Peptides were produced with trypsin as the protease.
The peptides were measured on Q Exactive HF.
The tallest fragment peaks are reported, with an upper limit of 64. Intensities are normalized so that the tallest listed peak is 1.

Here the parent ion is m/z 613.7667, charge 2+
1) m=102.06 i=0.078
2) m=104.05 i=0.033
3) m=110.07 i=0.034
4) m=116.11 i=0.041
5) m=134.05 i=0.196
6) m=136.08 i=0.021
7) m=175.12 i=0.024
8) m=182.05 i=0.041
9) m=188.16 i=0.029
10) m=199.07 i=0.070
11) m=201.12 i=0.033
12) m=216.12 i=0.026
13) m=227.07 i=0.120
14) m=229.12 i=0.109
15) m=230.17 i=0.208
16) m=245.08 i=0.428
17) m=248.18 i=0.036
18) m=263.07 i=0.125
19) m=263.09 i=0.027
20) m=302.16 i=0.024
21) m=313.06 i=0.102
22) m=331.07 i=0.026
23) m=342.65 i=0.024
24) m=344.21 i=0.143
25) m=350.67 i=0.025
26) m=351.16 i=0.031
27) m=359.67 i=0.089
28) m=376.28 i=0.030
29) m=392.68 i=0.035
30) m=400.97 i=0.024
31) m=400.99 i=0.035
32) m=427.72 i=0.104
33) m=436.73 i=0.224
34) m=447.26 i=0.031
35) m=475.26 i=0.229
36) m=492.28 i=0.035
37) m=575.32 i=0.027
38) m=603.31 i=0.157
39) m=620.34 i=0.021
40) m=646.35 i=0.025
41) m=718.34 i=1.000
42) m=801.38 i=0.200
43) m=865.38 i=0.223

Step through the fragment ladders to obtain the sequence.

The precursor ion (m/z 613.7667, charge 2+) has a neutral mass of 1225.519 Da.

b ladder (N-terminus first), start = proton (1.007):
b1 344.21: +343.20 = N with the terminal +229.16
b2 475.26: +131.05 = M
b3 603.31: +128.05 = Q
b4 718.34: +115.03 = D
b5 865.38: +147.04 = M(+15.99)
Remaining mass between the last b ion and MH+ - H2O: 343.14 = a stretch of undetermined residues

Together the steps give [TMT6plex]-NMQDM[Oxidation][gap 343.14], with each open stretch written as its mass.

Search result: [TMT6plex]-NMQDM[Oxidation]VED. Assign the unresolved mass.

343.14 Da is VED, whose residues add up to 343.138.
Peptide mass: 1225.516 Da (calculated).

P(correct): 99%
Identified fragments:
102.06,imm. E
104.05,imm. M
134.05,y1+
201.12,internal VE-CO
229.12,internal VE
230.17,tag ion
245.08,y2-H2O+
263.07,internal DM[Oxidation]
263.09,y2+
344.21,b1+
447.26,a2+
475.26,b2+
575.32,a3+
603.31,b3+
718.34,b4+
801.38,b5-CH4SO+
865.38,b5+